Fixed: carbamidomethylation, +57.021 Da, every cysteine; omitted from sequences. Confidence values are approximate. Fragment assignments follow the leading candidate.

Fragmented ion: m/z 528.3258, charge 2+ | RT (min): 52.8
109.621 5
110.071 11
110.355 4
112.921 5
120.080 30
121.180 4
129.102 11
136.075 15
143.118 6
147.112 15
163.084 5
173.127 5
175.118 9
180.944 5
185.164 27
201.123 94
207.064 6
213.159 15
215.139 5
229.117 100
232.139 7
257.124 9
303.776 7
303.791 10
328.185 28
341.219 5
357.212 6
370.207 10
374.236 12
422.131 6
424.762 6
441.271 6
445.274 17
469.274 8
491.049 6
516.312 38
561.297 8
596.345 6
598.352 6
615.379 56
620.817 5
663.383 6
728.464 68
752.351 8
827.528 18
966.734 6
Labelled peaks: 129.102 is y1-H2O, 147.112 is y1, 185.164 is internal-LV-CO, 201.123 is a2, 213.159 is internal-LV, 229.117 is b2, 257.124 is internal-AAN, 328.185 is b3, 357.212 is y3-NH3, 370.207 is internal-AANL, 374.236 is y3, 441.271 is b4, 445.274 is y4, 516.312 is y5, 598.352 is y6-NH3, 615.379 is y6, 728.464 is y7, 827.528 is y8
Plausible peptides:
1. DLVIVAANLK: secure
Mods: none
Elemental formula: C48H86N12O14
Calculated monoisotopic mass: 1054.6386 Da
Share of listed intensity explained: 71%
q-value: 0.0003

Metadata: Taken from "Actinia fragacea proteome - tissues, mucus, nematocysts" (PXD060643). Sample organism: Actinia fragacea. Protein digestion was performed with trypsin. The measurements used Q Exactive HF as the mass spectrometer and HCD for fragmentation.